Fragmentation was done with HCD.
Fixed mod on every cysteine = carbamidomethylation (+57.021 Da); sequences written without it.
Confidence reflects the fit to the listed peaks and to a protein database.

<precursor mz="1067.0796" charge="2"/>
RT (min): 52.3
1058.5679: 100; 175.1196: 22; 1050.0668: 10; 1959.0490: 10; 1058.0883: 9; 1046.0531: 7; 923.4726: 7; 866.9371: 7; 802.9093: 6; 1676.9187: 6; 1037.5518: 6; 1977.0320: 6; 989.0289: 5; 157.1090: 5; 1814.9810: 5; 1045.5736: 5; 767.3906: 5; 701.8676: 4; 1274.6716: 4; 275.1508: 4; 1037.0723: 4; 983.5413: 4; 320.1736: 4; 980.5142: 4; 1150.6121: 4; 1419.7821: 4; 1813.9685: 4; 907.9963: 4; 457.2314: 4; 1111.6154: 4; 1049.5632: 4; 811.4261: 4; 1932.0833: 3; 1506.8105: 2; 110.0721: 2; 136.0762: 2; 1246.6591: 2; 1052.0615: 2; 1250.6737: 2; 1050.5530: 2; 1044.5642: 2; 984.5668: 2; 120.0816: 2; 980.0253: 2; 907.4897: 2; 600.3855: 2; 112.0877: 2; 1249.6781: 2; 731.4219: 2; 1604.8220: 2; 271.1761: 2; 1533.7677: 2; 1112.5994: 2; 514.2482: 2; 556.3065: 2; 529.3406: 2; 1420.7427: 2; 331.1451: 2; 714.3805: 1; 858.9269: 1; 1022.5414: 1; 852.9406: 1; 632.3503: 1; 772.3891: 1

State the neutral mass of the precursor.
Using (m/z − 1.00728) × 2, the mass is 2132.145 Da.

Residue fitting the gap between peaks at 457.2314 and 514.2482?
The separation is 57.0168, consistent with glycine (G) at residue mass 57.0215.

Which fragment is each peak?
  110.0721 imm H
  112.0877 imm R-NH3
  136.0762 imm Y
  157.1090 y1-H2O
  175.1196 y1
  271.1761 y2-NH3
  320.1736 b2
  331.1451 internal QMA
  457.2314 b3
  514.2482 b4
  529.3406 y4
  556.3065 b10²⁺
  600.3855 y5
  701.8676 b12²⁺
  714.3805 b6
  731.4219 y6
  767.3906 b13²⁺
  802.9093 b14²⁺
  866.9371 b15²⁺
  907.4897 y16²⁺
  907.9963 y16²⁺+i
  923.4726 b16²⁺
  980.0253 b17²⁺
  980.5142 y17-NH3²⁺
  983.5413 b9
  989.0289 y17²⁺
  1022.5414 y8
  1058.0883 precursor-H2O²⁺
  1058.5679 precursor-NH3²⁺
  1111.6154 b10
  1150.6121 y9
  1249.6781 y10
  1250.6737 y10+i
  1274.6716 b11
  1419.7821 y12
  1506.8105 y13
  1533.7677 b13
  1604.8220 b14
  1676.9187 y15
  1813.9685 y16
  1814.9810 y16+i
  1959.0490 b17
  1977.0320 y17

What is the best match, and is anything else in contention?
* RYHGLSGLVQYQMAQLLR | secure

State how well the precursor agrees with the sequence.
The mass error is +6.2 ppm, as the calculated m/z is 1067.0729.

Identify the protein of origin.
1-aminocyclopropane-1-carboxylate synthase-like protein 1 (ACCS, Q96QU6), residues 351 to 368.